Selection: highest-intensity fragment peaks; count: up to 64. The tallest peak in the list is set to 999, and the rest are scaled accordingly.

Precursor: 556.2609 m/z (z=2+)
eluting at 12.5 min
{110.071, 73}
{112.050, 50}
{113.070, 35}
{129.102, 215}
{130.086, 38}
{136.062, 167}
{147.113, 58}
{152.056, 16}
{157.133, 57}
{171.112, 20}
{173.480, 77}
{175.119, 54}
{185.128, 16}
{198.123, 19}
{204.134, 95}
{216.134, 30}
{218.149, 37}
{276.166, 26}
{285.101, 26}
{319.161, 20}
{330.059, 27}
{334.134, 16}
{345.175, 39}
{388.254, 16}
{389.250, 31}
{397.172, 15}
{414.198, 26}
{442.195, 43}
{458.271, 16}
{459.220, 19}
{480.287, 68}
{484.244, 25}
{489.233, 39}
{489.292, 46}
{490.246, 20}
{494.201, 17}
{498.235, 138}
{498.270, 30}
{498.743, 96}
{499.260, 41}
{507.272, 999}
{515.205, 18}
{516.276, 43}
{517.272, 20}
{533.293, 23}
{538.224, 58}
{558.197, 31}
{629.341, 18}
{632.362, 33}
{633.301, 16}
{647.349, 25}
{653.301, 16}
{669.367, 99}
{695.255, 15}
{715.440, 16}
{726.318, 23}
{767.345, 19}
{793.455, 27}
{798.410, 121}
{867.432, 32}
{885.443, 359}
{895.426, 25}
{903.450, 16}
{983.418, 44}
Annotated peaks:
y1+: 175.119
b2-H2O+: 198.123
b2+: 216.134
y2+: 276.166
b3+: 345.175
y3+: 389.250
b4-NH3+: 442.195
y4-H3PO4+: 458.271
b4+: 459.220
precursor-H3PO4++: 507.272
y5+: 653.301
y6-H3PO4+: 669.367
y6+: 767.345
y7-H3PO4+: 798.410
y8-H3PO4+: 885.443
y8+: 983.418
Putative IDs: {"KSENPS[+79.9663]ITR": 0.99}
Modified residues: phosphorylation on S6; Chemical formula: C42H75N14O19P; Theoretical neutral mass: 1110.5071 Da; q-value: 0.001; Species: Alicyclobacillus acidoterrestris

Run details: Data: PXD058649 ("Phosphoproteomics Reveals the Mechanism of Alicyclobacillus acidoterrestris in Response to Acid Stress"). The origin of the sample is Alicyclobacillus acidoterrestris. Sample details: material: cells; medium: AAM medium. Proteins were digested with trypsin. For these measurements the instrument was Q Exactive HF and fragmentation was done by HCD.